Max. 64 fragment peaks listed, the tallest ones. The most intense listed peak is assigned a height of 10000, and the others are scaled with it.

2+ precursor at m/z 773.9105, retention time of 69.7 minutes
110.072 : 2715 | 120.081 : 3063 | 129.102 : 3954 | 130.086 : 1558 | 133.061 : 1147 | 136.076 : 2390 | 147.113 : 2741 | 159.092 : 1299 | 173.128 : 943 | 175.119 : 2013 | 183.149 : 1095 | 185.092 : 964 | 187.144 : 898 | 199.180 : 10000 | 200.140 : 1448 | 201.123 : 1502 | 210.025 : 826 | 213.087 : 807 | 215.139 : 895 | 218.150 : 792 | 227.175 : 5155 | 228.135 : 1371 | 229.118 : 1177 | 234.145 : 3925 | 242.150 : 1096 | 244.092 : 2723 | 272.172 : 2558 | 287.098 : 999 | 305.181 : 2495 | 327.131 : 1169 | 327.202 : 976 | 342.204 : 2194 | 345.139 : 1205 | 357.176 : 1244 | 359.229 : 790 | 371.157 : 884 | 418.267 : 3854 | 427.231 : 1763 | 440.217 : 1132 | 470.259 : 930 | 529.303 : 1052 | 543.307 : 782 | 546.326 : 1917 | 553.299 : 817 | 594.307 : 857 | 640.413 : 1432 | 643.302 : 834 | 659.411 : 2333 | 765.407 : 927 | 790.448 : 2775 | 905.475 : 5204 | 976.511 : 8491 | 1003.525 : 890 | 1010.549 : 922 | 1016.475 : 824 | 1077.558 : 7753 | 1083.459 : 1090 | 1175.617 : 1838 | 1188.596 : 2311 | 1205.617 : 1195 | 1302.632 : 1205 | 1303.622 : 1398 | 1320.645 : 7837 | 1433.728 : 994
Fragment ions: y(1) +K = 147.11, y(2) +S = 234.15, y(3) +A = 305.18, y(4) +L = 418.27, y(5) +Q = 546.33, y(6) +L = 659.41, y(7) +M = 790.45, y(8) +D = 905.48, y(9) +A = 976.51, y(10) +T = 1077.56, y(11) +Q = 1205.62, y(12) +N(deam) = 1320.65, y(13) +L = 1433.73, b(2) +IL = 227.18, b(3) +N(deam) = 342.20, b(4) +Q = 470.26, y(1)-H2O = 129.10, y(1)-NH3 = 130.09, y(5)-NH3 = 529.30, y(11)-NH3 = 1188.60, y(11)-H2O++ = 594.31, y(12)-H2O = 1302.63, y(12)-NH3 = 1303.62, b(5)-H2O = 553.30, a(2) = 199.18, int LN(deam)-CO = 201.12, int LN(deam) = 229.12, int LQ = 242.15, int N(deam)Q = 244.09, int N(deam)QT-H2O = 327.13, int N(deam)QT = 345.14, int LN(deam)Q = 357.18
Likeliest peptide: ILN(deam)QTADMLQLASK 99%
Mods: deamidation on N3
Monoisotopic mass: 1545.8072 Da
Explained intensity: 69%
Bond coverage: 13 of 13
Source protein: Angiopoietin-related protein 2 (ANGPTL2, Q9UKU9)
Protein's organism: Homo sapiens
Neutral mass: 1545.806 Da

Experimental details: Source organism: Homo sapiens. Experimental condition: material: lung tissue; clinical group: lung adenocarcinoma tumor; method: nanoLC-MS/MS, Q Exactive Plus, data-dependent, label-free. Protease for the digest: trypsin. Which fragmentation method? HCD.